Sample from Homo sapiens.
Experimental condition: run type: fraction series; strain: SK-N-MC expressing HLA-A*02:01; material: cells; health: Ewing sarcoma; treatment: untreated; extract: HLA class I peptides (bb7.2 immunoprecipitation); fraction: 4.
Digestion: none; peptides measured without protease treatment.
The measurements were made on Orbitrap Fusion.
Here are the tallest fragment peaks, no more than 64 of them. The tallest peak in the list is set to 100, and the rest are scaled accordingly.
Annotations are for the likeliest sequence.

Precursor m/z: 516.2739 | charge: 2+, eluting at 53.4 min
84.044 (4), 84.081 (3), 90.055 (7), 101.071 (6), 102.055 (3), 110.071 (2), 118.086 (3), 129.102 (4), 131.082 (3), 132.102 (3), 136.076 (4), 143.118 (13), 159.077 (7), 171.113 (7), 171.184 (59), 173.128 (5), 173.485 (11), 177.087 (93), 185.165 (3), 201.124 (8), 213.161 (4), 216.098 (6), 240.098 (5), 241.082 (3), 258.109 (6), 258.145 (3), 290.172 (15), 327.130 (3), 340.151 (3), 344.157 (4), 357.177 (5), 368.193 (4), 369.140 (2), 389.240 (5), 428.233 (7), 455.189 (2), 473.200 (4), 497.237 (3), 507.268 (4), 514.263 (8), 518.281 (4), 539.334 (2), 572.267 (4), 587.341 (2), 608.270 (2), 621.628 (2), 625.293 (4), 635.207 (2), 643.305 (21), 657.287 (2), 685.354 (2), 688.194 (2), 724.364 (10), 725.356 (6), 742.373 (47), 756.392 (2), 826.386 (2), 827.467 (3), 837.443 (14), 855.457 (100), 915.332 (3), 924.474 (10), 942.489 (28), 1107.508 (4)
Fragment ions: 84.044 = Imm-E-H2O; 90.055 = y1; 101.071 = Imm-Q; 102.055 = Imm-E; 143.118 = a2; 159.077 = y2-H2O; 171.113 = b2; 173.128 = int. LS-CO; 177.087 = y2; 185.165 = int. VI-CO; 201.124 = int. LS; 213.161 = int. VI; 216.098 = int. SQ; 240.098 = int. QE-H2O; 258.109 = int. QE; 258.145 = b3; 290.172 = y3; 344.157 = int. SQQ; 357.177 = int. QEV; 368.193 = b4-H2O; 389.240 = y4; 473.200 = int. SQQE; 497.237 = b5-NH3; 507.268 = precursor-H2O 2+; 514.263 = b5; 518.281 = y5; 625.293 = b6-H2O; 643.305 = b6; 724.364 = b7-H2O; 742.373 = b7; 756.392 = y7-H2O; 827.467 = a8; 837.443 = b8-H2O; 855.457 = b8; 924.474 = b9-H2O; 942.489 = b9
Shortlist:
  GLSQQEVISA (99%)
PTMs: none; Molecular formula: C43H74N12O17; Theoretical neutral mass: 1030.5295 Da; Precursor error: +3.6 ppm; Bond coverage: 7 of 9; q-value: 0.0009